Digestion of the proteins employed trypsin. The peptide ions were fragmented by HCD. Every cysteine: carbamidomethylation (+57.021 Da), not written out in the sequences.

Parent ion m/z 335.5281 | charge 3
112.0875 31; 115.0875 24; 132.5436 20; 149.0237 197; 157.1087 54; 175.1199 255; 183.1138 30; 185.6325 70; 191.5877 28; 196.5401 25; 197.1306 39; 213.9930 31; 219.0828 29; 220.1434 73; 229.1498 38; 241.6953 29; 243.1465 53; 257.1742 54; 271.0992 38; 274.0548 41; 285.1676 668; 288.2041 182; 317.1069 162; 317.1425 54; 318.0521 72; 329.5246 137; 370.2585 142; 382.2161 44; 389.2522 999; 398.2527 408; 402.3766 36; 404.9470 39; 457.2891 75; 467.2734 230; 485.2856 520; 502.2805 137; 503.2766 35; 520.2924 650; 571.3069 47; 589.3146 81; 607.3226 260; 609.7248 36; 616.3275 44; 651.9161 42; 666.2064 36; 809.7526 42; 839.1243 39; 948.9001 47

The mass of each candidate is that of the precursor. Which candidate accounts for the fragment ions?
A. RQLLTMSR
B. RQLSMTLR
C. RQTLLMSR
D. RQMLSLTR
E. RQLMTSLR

The answer is B. Matched b and y fragment ions: 4 for A, 10 for B, 2 for C, 4 for D and 5 for E.

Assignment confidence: 0.99
Peak labels:
389.25,y_3+
285.17,b_2+
520.29,y_4+
485.29,b_4+
398.25,b_3+
607.32,y_5+
175.12,y_1+
467.27,b_4-H2O+
288.20,y_2+
370.26,a_3+
329.52,prec-H2O+++
502.28,y_4-H2O+
589.31,y_5-H2O+
457.29,a_4+
257.17,a_2+
157.11,y_1-H2O+
243.15,b_4++
616.33,b_5+
112.09,immonium R-NH3
219.08,internal-SM